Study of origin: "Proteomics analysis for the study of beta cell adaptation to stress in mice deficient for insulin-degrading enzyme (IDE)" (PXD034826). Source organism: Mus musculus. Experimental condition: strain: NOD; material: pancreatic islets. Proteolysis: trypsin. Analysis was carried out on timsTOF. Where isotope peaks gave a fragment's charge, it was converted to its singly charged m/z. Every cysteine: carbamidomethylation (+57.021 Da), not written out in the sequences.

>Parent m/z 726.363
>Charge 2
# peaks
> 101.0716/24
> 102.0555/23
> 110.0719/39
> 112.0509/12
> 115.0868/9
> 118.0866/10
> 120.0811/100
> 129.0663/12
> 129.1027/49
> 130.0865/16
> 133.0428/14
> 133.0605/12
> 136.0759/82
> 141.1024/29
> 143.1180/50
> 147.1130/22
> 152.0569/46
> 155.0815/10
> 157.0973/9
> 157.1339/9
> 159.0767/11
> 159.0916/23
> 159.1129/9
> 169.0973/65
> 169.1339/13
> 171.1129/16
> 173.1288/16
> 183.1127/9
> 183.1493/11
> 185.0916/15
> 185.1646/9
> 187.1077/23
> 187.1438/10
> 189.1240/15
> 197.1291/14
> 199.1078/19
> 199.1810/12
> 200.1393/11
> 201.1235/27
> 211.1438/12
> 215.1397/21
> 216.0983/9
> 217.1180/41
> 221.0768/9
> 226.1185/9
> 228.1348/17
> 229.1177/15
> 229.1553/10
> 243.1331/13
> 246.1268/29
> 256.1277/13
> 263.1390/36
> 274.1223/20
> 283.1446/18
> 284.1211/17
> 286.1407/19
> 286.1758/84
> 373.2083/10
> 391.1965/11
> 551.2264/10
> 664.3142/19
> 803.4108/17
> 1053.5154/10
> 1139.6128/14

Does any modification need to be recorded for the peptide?
Nope.

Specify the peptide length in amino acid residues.
13 residues in total.

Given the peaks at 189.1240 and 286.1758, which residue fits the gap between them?
The gap amounts to 97.0518; the matching residue is proline (P) at residue mass 97.0528.

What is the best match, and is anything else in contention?
CIYNLLQSSSPAV
Est. probability: 99%

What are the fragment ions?
101.07 is imm. Q, 118.09 is y1+, 133.04 is a1+, 136.08 is imm. Y, 171.11 is y2-H2O+, 189.12 is y2+, 246.13 is a2+, 256.13 is internal SPA, 274.12 is b2+, 286.18 is y3+, 373.21 is y4+, 391.20 is internal IYN, 551.23 is b4+, 664.31 is b5+